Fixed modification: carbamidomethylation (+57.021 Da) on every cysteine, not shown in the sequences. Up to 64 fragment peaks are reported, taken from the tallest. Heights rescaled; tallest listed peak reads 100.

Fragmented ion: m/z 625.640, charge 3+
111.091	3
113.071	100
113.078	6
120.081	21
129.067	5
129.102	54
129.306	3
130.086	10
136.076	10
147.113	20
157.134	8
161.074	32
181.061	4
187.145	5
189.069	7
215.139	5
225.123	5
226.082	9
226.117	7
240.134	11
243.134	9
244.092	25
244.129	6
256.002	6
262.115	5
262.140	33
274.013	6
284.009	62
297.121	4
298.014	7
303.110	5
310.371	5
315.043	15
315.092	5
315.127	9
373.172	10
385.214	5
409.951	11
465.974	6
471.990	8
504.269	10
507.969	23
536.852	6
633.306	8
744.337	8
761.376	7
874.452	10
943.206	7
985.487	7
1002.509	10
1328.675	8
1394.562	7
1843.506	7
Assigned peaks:
ion	m/z
y1	147.113
y2	262.140
y4	504.269
y5	633.306
y7	874.452
y8	1002.509
b2	189.069
b3	303.110
y1-H2O	129.102
y1-NH3	130.086
y2-H2O	244.129
y3-H2O	373.172
y6-NH3	744.337
y8-NH3	985.487
a2	161.074
Hits:
1) GMNEALEKQLQELEDK (very likely, 90%)
Mods: none | Theoretical neutral mass: 1873.9091 Da | Intensity explained: 34% | Bonds covered: 8 of 15 | Protein's organism: Homo sapiens | Precursor neutral mass: 1873.898 Da | Residues the ladder does not order: G1-M2, E4-K8, L10-Q11, L13-E14

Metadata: Species of origin: Homo sapiens. Peptides were generated by digestion with trypsin. Fragmentation was done with HCD.